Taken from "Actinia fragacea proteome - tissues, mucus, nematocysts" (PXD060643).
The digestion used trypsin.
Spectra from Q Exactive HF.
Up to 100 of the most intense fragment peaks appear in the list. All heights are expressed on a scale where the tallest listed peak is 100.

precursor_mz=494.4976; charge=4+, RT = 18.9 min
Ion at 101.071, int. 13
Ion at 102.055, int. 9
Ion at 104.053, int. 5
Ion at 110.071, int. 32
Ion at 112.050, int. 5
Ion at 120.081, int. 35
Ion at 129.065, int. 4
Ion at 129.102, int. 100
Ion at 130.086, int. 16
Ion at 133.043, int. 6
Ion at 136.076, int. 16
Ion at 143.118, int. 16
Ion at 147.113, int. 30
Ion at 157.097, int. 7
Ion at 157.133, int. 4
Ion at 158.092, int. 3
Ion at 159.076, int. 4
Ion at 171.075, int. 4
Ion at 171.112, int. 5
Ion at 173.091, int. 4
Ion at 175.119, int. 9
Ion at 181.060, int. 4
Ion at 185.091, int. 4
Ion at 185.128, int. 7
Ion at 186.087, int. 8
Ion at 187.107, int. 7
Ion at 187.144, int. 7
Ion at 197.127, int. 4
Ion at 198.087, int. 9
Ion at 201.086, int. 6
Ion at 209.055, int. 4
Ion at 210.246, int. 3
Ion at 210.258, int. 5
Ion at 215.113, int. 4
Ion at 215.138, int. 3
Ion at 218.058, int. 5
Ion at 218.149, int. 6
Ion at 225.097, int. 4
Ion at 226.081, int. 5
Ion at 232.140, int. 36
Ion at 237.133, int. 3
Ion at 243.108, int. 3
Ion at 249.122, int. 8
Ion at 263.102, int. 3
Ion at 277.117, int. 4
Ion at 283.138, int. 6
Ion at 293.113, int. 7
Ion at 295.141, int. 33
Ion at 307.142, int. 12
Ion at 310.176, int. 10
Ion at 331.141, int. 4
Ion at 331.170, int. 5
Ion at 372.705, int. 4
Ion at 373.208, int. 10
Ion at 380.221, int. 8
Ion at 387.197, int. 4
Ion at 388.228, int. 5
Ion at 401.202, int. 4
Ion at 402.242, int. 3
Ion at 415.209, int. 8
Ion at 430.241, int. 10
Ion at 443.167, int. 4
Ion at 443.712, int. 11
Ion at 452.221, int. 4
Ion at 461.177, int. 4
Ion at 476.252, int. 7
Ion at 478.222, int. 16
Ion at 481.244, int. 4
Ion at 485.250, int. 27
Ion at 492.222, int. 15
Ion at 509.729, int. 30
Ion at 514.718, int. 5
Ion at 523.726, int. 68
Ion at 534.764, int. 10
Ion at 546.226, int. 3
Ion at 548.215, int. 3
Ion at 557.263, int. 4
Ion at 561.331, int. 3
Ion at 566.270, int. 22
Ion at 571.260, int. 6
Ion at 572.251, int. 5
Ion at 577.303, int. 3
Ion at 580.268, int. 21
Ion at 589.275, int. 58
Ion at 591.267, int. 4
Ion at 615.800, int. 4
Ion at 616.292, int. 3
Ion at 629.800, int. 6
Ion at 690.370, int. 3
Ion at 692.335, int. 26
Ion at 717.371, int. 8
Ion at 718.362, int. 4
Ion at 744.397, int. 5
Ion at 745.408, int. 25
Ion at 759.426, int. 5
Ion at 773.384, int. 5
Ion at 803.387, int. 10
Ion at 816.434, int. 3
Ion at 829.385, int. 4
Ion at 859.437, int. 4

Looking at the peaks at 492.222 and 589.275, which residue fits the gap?
They sit 97.053 apart, and that matches proline (P) (residue mass 97.053).

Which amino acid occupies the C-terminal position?
Lysine (K).

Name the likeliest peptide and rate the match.
RSSVFDHGC(+57.02)IVKPGQC(+57.02)K
Match probability: 99%

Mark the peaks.
y1 147.113
y2 307.142
y4 492.222
y5 589.275
y5(2+) 295.141
y6 717.371
y7 816.434
b3 331.170
b4 430.241
b5 577.303
b6 692.335
b7 829.385
b8(2+) 443.712
b9(2+) 523.726
b10(2+) 580.268
b11(2+) 629.800
y1-H2O 129.102
y1-NH3 130.086
y5-NH3 572.251
b9-H2O(2+) 514.718
b10-H2O(2+) 571.260
a4 402.242
int. PGQ 283.138
int. GC(+57.02)I 331.141
int. PGQC(+57.02) 443.167
imm Q 101.071
imm H 110.071
imm F 120.081
imm C(cam) 133.043

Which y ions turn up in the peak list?
y1, y2, y4, y5, y6 and y7.

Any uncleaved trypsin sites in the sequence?
Yes, 1: after R1.

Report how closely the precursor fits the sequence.
+2.5 ppm, based on a calculated m/z of 494.4964.